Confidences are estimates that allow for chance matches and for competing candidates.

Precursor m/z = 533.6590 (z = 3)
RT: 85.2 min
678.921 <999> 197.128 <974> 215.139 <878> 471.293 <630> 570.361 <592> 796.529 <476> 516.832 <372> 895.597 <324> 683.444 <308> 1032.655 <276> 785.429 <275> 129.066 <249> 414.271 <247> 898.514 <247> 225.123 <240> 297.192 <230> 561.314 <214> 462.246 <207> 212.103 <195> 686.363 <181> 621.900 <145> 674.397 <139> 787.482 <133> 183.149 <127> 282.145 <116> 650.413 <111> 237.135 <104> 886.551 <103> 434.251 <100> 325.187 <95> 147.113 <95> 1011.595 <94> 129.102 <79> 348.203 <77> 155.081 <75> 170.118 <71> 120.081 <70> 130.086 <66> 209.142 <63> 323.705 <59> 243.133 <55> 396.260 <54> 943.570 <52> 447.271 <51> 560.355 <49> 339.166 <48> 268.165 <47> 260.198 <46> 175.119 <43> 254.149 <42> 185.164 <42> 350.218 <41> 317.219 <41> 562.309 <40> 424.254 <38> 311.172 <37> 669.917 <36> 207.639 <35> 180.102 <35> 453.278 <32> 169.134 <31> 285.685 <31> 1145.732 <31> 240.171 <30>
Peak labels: 129.102 y1-H2O | 130.086 y1-NH3 | 147.113 y1 | 155.081 internal GP | 207.639 y4^2+ | 209.142 internal HV-CO | 212.103 internal GGP | 215.139 a2 | 225.123 b2-H2O | 237.135 internal HV | 243.133 b2 | 254.149 internal VGP | 260.198 y2 | 268.165 internal GPI | 282.145 b3-H2O | 285.685 y6^2+ | 311.172 internal VGPG | 317.219 y3 | 325.187 internal IGGP | 339.166 b4-H2O | 348.203 internal PIH | 350.218 internal IHV | 396.260 y4-H2O | 414.271 y4 | 447.271 internal PIHV | 471.293 y5 | 516.832 y10^2+ | 560.355 internal PIHVL | 570.361 y6 | 621.900 y12^2+ | 650.413 y13^2+ | 678.921 y14^2+ | 683.444 y7 | 686.363 b7-H2O | 785.429 b8-H2O | 796.529 y8 | 895.597 y9 | 898.514 b9-H2O | 1011.595 b10-H2O | 1032.655 y10 | 1145.732 y11
Sequence: EIGGPIHVLIVGPGLK (99%)
Formula: C75H127N19O19
Error: -0.2 ppm
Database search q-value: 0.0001
Precursor neutral mass: 1597.955 Da
Stretches of unproven order: E1-I2

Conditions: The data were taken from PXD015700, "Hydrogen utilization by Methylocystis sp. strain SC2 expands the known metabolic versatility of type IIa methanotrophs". Species: Methylocystis hydrogenophila. Experimental condition: strain: SC2; material: cells. The protease used was trypsin. The mass spectrometer used for acquisition was Q Exactive.